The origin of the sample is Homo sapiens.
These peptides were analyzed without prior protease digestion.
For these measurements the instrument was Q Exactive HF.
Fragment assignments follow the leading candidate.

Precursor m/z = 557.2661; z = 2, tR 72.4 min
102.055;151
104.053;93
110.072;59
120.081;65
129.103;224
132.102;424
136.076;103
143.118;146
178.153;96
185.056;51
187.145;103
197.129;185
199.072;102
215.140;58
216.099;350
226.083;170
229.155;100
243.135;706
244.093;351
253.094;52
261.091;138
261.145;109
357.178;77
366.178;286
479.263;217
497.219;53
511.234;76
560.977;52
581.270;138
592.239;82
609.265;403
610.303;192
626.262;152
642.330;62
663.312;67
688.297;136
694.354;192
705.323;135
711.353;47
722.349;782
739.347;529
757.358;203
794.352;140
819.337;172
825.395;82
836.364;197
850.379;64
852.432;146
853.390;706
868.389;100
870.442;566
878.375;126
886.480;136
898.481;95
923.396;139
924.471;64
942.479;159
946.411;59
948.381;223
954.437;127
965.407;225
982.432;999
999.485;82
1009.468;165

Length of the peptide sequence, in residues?
9 residues long.

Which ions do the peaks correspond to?
y(1) +I: 132.102
y(2) +E: 261.145
y(5) +HIM: 642.330
y(6) +D: 757.358
y(7) +L: 870.442
y(8) +E: 999.485
b(2) +NE: 244.093
b(3) +L: 357.178
b(5) +DH: 609.265
b(6) +I: 722.349
b(7) +M: 853.390
b(8) +E: 982.432
y(2)-H2O: 243.135
y(6)-H2O: 739.347
y(7)-H2O: 852.432
b(2)-H2O: 226.083
b(5)-NH3: 592.239
b(6)-NH3: 705.323
b(7)-NH3: 836.364
b(8)-NH3: 965.407
a(2): 216.099
a(5): 581.270
a(6): 694.354
a(7): 825.395
a(8): 954.437
int(DH): 253.094
int(ME): 261.091
int(LDH): 366.178
int(LDHI): 479.263
int(DHIM): 497.219
int(HIME): 511.234
imm. E: 102.055
imm. M: 104.053
imm. H: 110.072

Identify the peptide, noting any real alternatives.
NELDHIMEI [99%]

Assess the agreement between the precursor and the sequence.
Using the theoretical m/z of 557.2659, one obtains an error of +0.4 ppm.